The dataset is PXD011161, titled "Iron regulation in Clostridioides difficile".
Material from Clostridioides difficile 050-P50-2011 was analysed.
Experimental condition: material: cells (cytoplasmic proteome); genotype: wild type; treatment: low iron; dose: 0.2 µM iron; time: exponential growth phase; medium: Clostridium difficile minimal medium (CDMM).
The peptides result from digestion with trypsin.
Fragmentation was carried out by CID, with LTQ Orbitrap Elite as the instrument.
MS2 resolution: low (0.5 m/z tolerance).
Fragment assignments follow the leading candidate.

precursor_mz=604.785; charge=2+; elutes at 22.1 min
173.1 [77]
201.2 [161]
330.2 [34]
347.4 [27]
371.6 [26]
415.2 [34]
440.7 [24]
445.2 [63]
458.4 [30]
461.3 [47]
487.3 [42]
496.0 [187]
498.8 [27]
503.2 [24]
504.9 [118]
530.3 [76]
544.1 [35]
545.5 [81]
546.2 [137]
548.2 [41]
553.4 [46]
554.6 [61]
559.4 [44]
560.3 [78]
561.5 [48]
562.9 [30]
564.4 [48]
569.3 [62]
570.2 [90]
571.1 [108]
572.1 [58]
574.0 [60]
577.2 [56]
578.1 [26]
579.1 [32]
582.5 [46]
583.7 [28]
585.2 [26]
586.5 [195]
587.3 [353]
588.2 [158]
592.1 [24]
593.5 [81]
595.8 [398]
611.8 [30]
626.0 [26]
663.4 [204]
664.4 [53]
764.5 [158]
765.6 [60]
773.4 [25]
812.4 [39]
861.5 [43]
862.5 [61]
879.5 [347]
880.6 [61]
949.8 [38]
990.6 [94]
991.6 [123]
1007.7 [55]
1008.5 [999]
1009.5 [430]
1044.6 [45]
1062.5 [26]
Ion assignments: y3 +SIK (347.4), y4 +N (461.3), y6 +N[Deamidated]S (663.4), y7 +T (764.5), y8 +D (879.5), y9 +E (1008.5), y9++ (504.9), b2 +TV (201.2), b3 +E (330.2), b4 +D (445.2), b5 +T (546.2), b10 (1062.5), y5-H2O (530.3), y8-H2O (861.5), y9-NH3 (991.6), y9-H2O++ (496.0), y10-H2O++ (545.5), a2 (173.1), prec-H2O++ (595.8), y6 iso1 (664.4), y7 iso1 (765.6), y8 iso1 (880.6), y9 iso1 (1009.5)
Candidates, best first:
* TVEDTN[Deamidated]SNSIK (very strong)
Calculated mass: 1207.5568 Da; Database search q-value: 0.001